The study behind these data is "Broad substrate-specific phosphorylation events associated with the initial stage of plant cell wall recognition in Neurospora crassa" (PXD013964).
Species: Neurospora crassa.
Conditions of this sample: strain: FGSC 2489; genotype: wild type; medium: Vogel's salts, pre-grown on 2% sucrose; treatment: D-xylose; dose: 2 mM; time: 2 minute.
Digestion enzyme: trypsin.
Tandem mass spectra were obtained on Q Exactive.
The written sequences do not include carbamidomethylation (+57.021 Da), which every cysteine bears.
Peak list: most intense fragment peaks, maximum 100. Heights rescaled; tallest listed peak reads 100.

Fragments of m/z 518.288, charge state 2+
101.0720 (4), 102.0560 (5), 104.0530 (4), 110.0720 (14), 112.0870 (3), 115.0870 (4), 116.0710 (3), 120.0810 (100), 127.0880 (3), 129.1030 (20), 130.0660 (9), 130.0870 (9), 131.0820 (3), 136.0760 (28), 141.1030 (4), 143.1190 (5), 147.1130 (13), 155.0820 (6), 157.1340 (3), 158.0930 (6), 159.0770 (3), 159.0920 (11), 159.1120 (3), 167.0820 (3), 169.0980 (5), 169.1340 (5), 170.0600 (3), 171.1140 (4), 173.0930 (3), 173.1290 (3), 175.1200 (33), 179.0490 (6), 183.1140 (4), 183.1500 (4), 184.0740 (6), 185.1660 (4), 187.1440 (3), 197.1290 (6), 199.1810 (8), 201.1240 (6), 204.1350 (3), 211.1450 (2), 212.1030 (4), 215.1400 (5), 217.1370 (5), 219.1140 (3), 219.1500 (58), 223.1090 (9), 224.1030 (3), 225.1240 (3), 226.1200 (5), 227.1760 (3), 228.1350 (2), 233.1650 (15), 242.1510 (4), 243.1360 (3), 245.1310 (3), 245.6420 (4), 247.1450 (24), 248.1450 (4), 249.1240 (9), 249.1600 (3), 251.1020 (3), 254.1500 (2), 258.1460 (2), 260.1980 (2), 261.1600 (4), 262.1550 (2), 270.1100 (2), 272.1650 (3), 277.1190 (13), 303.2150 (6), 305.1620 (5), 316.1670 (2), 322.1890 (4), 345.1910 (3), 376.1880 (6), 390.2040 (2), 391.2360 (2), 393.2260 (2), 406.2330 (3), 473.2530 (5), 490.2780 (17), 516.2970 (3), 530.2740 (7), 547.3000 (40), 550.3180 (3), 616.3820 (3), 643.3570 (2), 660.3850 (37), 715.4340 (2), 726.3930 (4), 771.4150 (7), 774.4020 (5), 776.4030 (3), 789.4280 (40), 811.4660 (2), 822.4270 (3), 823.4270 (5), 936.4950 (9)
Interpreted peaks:
175.1200	y1 +R
322.1890	y2 +F
393.2260	y3 +A
490.2780	y4 +P
245.6420	y4++
547.3000	y5 +G
660.3850	y6 +L
789.4280	y7 +E
936.4950	y8 +F
247.1450	b2 +VF
376.1880	b3 +E
158.0930	y1-NH3
305.1620	y2-NH3
473.2530	y4-NH3
530.2740	y5-NH3
771.4150	y7-H2O
219.1500	a2
127.0880	GP-CO internal
141.1030	PA-CO internal
143.1190	LG-CO internal
155.0820	GP internal
169.0980	PA internal
171.1140	LG internal
215.1400	EL-CO internal
219.1140	AF internal
225.1240	EL-H2O internal
226.1200	GPA internal
243.1360	EL internal
249.1240	FE-CO internal
277.1190	FE internal
316.1670	PAF internal
390.2040	FEL internal
102.0560	Imm-E
112.0870	Imm-R-NH3
120.0810	Imm-F
Top candidate: VFELGPAFR (0.99)
PTMs: none; Chemical formula: C50H74N12O12; Bond coverage: 8 of 8; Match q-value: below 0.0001; Source protein: Lysyl-tRNA synthetase (NCU00931, V5IRA4); Measured neutral mass: 1034.561 Da